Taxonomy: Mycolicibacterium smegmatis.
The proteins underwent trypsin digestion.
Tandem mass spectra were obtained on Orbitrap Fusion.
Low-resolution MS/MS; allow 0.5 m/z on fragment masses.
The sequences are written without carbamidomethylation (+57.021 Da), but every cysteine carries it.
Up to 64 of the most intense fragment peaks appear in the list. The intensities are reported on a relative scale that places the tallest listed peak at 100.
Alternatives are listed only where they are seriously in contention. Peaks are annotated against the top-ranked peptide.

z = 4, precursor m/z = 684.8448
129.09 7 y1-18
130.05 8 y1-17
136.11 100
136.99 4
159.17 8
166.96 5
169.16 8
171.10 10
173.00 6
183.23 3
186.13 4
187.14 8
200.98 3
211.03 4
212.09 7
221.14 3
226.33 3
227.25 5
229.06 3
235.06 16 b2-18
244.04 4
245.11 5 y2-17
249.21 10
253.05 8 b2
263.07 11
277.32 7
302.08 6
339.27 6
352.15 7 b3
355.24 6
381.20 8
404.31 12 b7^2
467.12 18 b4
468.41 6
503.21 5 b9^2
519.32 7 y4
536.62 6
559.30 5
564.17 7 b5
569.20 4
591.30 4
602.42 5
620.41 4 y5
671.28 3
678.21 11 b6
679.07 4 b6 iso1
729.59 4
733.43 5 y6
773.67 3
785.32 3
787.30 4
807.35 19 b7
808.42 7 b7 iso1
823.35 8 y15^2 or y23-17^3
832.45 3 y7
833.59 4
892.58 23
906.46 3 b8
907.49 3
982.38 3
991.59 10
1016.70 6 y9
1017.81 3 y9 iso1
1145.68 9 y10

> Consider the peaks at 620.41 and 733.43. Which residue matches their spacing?
Delta = 113.02; match: leucine or isoleucine (L/I) (residue mass 113.08).

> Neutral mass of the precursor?
2735.350 Da; that is (m/z − 1.00728) times 4.

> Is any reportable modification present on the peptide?
No modification to report.

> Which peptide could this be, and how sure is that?
HDVDPNEVVSVGDEVEALVLTKEDK (very strong, 99%)

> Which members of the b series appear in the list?
b2, b3, b4, b5, b6, b7, b8 and b9.

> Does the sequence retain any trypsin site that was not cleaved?
Uncut after K22; total 1.

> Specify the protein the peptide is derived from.
Small ribosomal subunit protein bS1 (rpsA, A0QYY6), residues 72 to 96.